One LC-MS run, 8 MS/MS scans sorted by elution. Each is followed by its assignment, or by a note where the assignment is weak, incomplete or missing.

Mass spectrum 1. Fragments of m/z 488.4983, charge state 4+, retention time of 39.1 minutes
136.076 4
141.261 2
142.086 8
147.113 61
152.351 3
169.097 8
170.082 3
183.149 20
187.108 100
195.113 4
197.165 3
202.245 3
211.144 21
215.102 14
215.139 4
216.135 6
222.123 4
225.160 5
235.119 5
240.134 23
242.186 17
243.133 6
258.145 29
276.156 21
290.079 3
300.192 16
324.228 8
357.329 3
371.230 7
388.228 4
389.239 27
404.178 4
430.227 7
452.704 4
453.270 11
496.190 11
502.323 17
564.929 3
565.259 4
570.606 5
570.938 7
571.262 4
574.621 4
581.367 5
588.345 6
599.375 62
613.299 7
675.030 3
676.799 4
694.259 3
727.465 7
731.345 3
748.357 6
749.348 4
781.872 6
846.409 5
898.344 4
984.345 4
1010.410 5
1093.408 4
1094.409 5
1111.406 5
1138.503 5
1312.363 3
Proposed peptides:
  VSSFEEKMIS[Formyl]DAIPELK (confidence 0.10)
  VSS[Formyl]FEEKMISDAPIELK (confidence 0.10)
  [Formyl]-VSSFEEKMISDAIPELK (confidence 0.05)
  VSS[Formyl]FEEKMISDAIPELK (confidence 0.05)
What each peak is (top candidate):
m/z 147.113: y(1)
m/z 389.239: y(3)
m/z 599.375: y(5)
m/z 300.192: y(5)(2+)
m/z 187.108: b(2)
m/z 676.799: b(12)(2+)
m/z 781.872: b(14)(2+)
m/z 242.186: y(2)-H2O
m/z 371.230: y(3)-H2O
m/z 581.367: y(5)-H2O
m/z 169.097: b(2)-H2O
m/z 183.149: int IP-CO
m/z 211.144: int IP
m/z 215.139: int EL-CO
m/z 240.134: int EK-H2O
m/z 243.133: int EL
m/z 258.145: int EK
m/z 453.270: int IPEL

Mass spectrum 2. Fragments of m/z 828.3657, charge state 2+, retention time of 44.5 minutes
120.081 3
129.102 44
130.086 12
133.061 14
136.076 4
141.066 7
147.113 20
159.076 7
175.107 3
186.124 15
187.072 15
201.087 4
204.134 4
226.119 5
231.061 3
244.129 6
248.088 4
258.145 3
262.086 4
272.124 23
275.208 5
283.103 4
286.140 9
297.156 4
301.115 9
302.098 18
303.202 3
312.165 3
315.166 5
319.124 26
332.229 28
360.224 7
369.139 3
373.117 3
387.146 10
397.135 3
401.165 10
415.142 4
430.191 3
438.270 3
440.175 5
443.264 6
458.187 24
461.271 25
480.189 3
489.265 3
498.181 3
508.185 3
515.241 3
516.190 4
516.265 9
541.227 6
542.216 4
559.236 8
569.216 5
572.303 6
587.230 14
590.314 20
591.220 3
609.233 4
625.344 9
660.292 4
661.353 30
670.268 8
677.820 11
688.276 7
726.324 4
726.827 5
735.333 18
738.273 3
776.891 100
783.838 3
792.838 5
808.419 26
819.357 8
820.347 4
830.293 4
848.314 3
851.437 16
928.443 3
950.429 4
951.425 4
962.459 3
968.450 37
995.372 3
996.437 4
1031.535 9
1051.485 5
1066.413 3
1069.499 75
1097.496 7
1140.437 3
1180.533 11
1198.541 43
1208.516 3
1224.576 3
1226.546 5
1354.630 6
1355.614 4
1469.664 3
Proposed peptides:
  ADDK[Formyl]ETC[Carbamidomethyl]FAEEGKK (confidence 0.90)
Bond coverage: 13 of 13
Species: Homo sapiens
What each peak is:
m/z 147.113: y(1)
m/z 275.208: y(2)
m/z 332.229: y(3)
m/z 461.271: y(4)
m/z 590.314: y(5)
m/z 661.353: y(6)
m/z 808.419: y(7)
m/z 968.450: y(8)
m/z 1069.499: y(9)
m/z 1198.541: y(10)
m/z 1354.630: y(11)
m/z 677.820: y(11)(2+)
m/z 1469.664: y(12)
m/z 735.333: y(12)(2+)
m/z 792.838: y(13)(2+)
m/z 187.072: b(2)
m/z 302.098: b(3)
m/z 458.187: b(4)
m/z 587.230: b(5)
m/z 688.276: b(6)
m/z 848.314: b(7)
m/z 995.372: b(8)
m/z 1066.413: b(9)
m/z 129.102: y(1)-H2O
m/z 130.086: y(1)-NH3
m/z 443.264: y(4)-H2O
m/z 572.303: y(5)-H2O
m/z 951.425: y(8)-NH3
m/z 1051.485: y(9)-H2O
m/z 1180.533: y(10)-H2O
m/z 726.324: y(12)-H2O(2+)
m/z 783.838: y(13)-H2O(2+)
m/z 440.175: b(4)-H2O
m/z 569.216: b(5)-H2O
m/z 670.268: b(6)-H2O
m/z 830.293: b(7)-H2O
m/z 159.076: a(2)
m/z 430.191: a(4)
m/z 559.236: a(5)
m/z 819.357: p-H2O(2+)
m/z 186.124: int GK
m/z 201.087: int AE
m/z 231.061: int DD
m/z 244.129: int DK[Formyl]-CO
m/z 258.145: int K[Formyl]E-CO
m/z 262.086: int TC[Carbamidomethyl]
m/z 272.124: int DK[Formyl]
m/z 286.140: int K[Formyl]E
m/z 297.156: int EGK-H2O
m/z 315.166: int EGK
m/z 401.165: int DK[Formyl]E
m/z 480.189: int TC[Carbamidomethyl]FA
m/z 508.185: int C[Carbamidomethyl]FAE
m/z 516.190: int DDK[Formyl]E
m/z 120.081: imm. F
m/z 726.827: y(12)-H2O(2+) iso1

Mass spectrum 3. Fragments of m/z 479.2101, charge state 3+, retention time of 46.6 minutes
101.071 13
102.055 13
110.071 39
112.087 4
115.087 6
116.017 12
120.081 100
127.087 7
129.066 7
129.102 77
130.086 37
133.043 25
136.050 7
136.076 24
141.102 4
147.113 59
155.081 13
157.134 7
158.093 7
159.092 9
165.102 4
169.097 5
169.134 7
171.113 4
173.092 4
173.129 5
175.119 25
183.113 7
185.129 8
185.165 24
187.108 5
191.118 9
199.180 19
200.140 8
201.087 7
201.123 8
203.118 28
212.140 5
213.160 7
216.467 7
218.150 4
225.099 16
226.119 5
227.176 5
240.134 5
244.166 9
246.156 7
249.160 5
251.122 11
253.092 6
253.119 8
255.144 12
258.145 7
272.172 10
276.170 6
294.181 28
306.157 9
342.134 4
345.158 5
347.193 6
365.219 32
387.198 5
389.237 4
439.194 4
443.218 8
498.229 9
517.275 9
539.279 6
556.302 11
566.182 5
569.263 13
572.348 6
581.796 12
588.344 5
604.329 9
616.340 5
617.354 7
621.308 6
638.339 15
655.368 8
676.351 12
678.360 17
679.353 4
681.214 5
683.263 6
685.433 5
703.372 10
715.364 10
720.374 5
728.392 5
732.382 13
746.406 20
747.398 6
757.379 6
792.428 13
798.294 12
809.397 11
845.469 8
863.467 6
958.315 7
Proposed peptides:
  VSHS[Formyl]EDDC[Carbamidomethyl]LAFK (confidence 0.80)
What each peak is:
m/z 147.113: y(1)
m/z 294.181: y(2)
m/z 365.219: y(3)
m/z 183.113: y(3)(2+)
m/z 638.339: y(5)
m/z 187.108: b(2)
m/z 439.194: b(4)
m/z 683.263: b(6)
m/z 342.134: b(6)(2+)
m/z 798.294: b(7)
m/z 958.315: b(8)
m/z 129.102: y(1)-H2O
m/z 130.086: y(1)-NH3
m/z 276.170: y(2)-H2O
m/z 621.308: y(5)-NH3
m/z 169.097: b(2)-H2O
m/z 306.157: b(3)-H2O
m/z 345.158: int C[Carbamidomethyl]LA
m/z 102.055: imm. E
m/z 110.071: imm. H
m/z 120.081: imm. F
m/z 133.043: imm. C(cam)

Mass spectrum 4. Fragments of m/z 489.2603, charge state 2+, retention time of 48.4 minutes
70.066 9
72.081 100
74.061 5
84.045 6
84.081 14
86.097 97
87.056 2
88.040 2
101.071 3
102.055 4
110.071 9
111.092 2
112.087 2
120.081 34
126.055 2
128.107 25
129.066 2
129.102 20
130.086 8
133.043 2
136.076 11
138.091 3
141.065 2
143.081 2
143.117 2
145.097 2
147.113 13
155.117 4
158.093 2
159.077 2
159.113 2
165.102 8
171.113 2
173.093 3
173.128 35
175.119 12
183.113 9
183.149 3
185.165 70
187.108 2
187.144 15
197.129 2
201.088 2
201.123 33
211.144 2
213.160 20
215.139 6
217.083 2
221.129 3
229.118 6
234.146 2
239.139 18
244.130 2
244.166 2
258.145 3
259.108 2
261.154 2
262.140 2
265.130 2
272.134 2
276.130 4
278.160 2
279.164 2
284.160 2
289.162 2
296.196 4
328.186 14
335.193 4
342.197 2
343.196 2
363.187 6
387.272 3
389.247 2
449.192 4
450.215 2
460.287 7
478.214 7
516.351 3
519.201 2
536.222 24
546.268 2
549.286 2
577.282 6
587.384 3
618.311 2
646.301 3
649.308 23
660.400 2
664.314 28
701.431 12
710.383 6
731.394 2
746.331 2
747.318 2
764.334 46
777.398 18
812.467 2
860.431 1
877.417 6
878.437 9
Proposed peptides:
  VTISVDTS[Formyl]K (confidence 0.80)
  VTISVDT[Formyl]SK (confidence 0.10)
What each peak is (top candidate):
m/z 147.113: y(1)
m/z 262.140: y(2)
m/z 363.187: y(3)
m/z 478.214: y(4)
m/z 577.282: y(5)
m/z 664.314: y(6)
m/z 777.398: y(7)
m/z 201.123: b(2)
m/z 129.102: y(1)-H2O
m/z 130.086: y(1)-NH3
m/z 244.130: y(2)-H2O
m/z 646.301: y(6)-H2O
m/z 860.431: y(8)-H2O
m/z 183.113: b(2)-H2O
m/z 296.196: b(3)-H2O
m/z 173.128: a(2)
m/z 159.113: int SV-CO
m/z 187.108: int SV
m/z 187.144: int TI-CO
m/z 197.129: int TI-H2O
m/z 215.139: int TI
m/z 217.083: int DT
m/z 72.081: imm. V
m/z 74.061: imm. T
m/z 84.081: imm. K-NH3
m/z 86.097: imm. L/I
m/z 88.040: imm. D

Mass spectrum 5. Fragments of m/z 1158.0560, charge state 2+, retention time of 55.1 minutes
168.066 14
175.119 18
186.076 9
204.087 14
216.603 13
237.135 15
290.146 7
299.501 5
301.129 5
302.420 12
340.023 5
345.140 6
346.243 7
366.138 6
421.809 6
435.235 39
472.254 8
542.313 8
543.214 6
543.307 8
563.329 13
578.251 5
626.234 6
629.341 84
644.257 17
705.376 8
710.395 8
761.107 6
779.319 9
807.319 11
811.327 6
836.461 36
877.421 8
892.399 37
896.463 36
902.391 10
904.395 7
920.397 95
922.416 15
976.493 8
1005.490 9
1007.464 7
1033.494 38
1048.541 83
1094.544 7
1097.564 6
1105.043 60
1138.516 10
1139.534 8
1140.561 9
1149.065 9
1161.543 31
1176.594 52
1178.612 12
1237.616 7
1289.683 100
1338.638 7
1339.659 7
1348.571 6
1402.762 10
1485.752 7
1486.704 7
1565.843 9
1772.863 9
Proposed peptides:
  KLYHSEAFTVN[Deamidated]FGDTEEAKK (confidence 0.40)
What each peak is:
m/z 346.243: y(3)
m/z 705.376: y(6)
m/z 877.421: y(8)
m/z 1139.534: y(10)
m/z 1339.659: y(12)
m/z 1486.704: y(13)
m/z 542.313: b(4)
m/z 629.341: b(5)
m/z 976.493: b(8)
m/z 1176.594: b(10)
m/z 1007.464: y(9)-NH3
m/z 1149.065: p-H2O(2+)

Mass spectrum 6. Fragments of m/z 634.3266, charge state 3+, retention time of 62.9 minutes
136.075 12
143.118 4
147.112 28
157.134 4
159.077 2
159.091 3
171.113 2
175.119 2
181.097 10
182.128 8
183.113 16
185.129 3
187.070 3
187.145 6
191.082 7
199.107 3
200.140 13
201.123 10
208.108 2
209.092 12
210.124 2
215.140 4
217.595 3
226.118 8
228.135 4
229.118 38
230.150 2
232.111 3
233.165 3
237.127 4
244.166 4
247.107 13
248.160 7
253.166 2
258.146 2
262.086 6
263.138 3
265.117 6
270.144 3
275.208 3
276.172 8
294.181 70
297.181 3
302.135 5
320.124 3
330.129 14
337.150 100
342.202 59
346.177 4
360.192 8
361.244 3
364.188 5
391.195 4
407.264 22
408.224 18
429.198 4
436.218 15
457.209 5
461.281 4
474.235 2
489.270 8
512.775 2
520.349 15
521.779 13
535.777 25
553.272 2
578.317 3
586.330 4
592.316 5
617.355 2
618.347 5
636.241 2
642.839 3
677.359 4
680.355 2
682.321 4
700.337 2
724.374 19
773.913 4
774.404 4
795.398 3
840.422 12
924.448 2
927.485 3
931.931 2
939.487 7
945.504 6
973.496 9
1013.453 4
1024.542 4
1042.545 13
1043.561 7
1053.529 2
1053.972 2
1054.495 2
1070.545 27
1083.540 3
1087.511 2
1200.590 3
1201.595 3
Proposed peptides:
  EPQVYTLPPS[Formyl]RDELTK (confidence 0.50)
  EPQVYT[Formyl]LPPSRDELTK (confidence 0.30)
What each peak is (top candidate):
m/z 147.112: y(1)
m/z 248.160: y(2)
m/z 361.244: y(3)
m/z 973.496: y(8)
m/z 1070.545: y(9)
m/z 535.777: y(9)(2+)
m/z 592.316: y(10)(2+)
m/z 642.839: y(11)(2+)
m/z 724.374: y(12)(2+)
m/z 773.913: y(13)(2+)
m/z 230.150: y(2)-H2O
m/z 209.092: b(2)-H2O
m/z 337.150: b(3)-H2O
m/z 436.218: b(4)-H2O
m/z 199.107: a(2)
m/z 346.177: int VYT-H2O
m/z 364.188: int VYT
m/z 391.195: int QVY
m/z 136.075: imm. Y

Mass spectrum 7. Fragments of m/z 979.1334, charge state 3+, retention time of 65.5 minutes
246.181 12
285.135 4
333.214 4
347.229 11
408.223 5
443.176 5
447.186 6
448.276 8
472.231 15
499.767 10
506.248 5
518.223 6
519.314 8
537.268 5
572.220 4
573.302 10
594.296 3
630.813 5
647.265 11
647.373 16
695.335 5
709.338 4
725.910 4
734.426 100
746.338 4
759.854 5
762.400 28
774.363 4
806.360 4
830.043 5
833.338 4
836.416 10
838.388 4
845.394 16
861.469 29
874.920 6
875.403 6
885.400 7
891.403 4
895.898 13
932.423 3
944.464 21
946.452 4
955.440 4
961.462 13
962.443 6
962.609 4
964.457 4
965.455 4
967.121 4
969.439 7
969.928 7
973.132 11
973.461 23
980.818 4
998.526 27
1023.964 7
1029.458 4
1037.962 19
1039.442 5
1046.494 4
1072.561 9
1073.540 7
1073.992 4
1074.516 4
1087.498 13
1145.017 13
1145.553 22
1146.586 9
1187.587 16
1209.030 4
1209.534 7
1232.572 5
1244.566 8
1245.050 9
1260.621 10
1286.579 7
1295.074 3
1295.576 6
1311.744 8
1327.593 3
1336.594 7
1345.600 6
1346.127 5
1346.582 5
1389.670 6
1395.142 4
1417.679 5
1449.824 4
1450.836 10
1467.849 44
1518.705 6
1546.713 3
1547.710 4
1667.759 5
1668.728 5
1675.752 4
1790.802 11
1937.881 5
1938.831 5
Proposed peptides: no reliable match

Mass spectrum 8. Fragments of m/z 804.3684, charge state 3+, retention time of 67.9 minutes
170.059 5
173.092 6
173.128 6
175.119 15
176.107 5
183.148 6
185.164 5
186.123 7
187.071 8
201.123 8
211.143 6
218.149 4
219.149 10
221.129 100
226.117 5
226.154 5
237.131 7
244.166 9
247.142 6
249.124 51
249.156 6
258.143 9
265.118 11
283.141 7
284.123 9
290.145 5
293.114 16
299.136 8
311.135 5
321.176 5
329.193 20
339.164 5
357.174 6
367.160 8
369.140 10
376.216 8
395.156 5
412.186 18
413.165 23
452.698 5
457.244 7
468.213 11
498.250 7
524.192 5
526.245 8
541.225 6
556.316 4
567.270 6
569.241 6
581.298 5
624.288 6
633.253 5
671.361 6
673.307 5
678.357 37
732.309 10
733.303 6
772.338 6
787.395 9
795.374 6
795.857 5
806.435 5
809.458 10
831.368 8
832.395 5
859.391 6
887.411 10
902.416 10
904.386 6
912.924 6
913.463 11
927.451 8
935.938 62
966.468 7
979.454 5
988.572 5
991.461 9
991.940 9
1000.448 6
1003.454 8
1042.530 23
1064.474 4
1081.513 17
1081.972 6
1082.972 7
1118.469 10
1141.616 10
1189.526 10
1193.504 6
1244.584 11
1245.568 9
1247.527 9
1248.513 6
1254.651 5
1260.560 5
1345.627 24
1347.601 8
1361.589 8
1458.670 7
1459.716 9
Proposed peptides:
  TFYEPGEEITYS[Formyl]C[Carbamidomethyl]KPGYVSR (confidence 0.90)
Bond coverage: 11 of 19
Species: Homo sapiens
What each peak is:
m/z 175.119: y(1)
m/z 581.298: y(5)
m/z 678.357: y(6)
m/z 966.468: y(8)
m/z 1081.513: y(9)
m/z 1244.584: y(10)
m/z 1345.627: y(11)
m/z 673.307: y(11)(2+)
m/z 887.411: y(15)(2+)
m/z 935.938: y(16)(2+)
m/z 1000.448: y(17)(2+)
m/z 1081.972: y(18)(2+)
m/z 249.124: b(2)
m/z 412.186: b(3)
m/z 541.225: b(4)
m/z 1064.474: y(9)-NH3
m/z 991.461: y(17)-H2O(2+)
m/z 991.940: y(17)-NH3(2+)
m/z 221.129: a(2)
m/z 284.123: int EPG
m/z 413.165: int EPGE

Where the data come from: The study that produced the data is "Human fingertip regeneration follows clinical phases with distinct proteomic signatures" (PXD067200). This sample is of Homo sapiens origin. Sample details: material: wound fluid; clinical group: fingertip amputation wound; treatment: silicone finger cap. The protease here was trypsin. Tandem mass spectra were obtained on Q Exactive HF.